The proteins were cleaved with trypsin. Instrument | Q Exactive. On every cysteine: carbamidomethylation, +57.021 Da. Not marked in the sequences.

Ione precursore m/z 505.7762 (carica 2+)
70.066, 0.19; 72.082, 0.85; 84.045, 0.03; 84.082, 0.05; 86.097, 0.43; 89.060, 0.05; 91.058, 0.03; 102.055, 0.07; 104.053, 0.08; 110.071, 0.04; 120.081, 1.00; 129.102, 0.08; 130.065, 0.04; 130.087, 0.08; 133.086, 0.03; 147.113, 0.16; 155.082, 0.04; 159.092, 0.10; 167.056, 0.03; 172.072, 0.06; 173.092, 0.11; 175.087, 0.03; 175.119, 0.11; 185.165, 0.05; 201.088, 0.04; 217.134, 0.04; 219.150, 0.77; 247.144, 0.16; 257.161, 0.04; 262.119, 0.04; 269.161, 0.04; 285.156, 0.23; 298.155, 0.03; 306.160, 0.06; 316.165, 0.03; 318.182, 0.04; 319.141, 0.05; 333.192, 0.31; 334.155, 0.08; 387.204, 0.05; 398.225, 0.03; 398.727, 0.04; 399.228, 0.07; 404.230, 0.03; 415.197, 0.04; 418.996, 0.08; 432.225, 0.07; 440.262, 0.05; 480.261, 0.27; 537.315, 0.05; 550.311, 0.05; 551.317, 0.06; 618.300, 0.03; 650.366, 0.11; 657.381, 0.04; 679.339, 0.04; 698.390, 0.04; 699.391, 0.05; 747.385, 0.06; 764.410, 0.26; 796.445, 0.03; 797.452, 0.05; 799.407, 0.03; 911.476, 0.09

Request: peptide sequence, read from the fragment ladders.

The precursor ion at m/z 505.7762 carries charge 2+, so its neutral mass is 1009.538 Da.

y ions read from the C-terminal end; the starting point is water plus a proton (19.018):
y1 147.113: +128.095 = K
y2 333.192: +186.079 = W
y3 480.261: +147.069 = F
y5 650.366: +170.105 = a gap, perhaps A + V, or G + L/I
y6 764.410: +114.044 = N
y7 911.476: +147.066 = F
From the final y ion to the whole peptide (MH+): 99.07 = V

Reading, N- to C-terminus: VFN<170.105>FWK (unresolved stretches are given as masses).

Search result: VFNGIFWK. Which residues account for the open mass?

The gap of 170.105 is GI, calculated 170.106.
The peptide's calculated mass is 1009.539 Da.

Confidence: 0.99
Marked peaks: [(72.082, "immonium V"), (84.082, "immonium K-NH3"), (86.097, "immonium L/I"), (120.081, "immonium F"), (129.102, "y1-H2O"), (130.087, "y1-NH3"), (147.113, "y1"), (159.092, "immonium W"), (172.072, "int. NG"), (219.150, "a2"), (247.144, "b2"), (262.119, "int. FN"), (285.156, "int. NGI"), (306.160, "int. FW-CO"), (316.165, "y2-NH3"), (318.182, "int. GIF"), (319.141, "int. FNG"), (333.192, "y2"), (334.155, "int. FW"), (432.225, "int. FNGI"), (480.261, "y3"), (650.366, "y5"), (747.385, "y6-NH3"), (764.410, "y6"), (911.476, "y7")]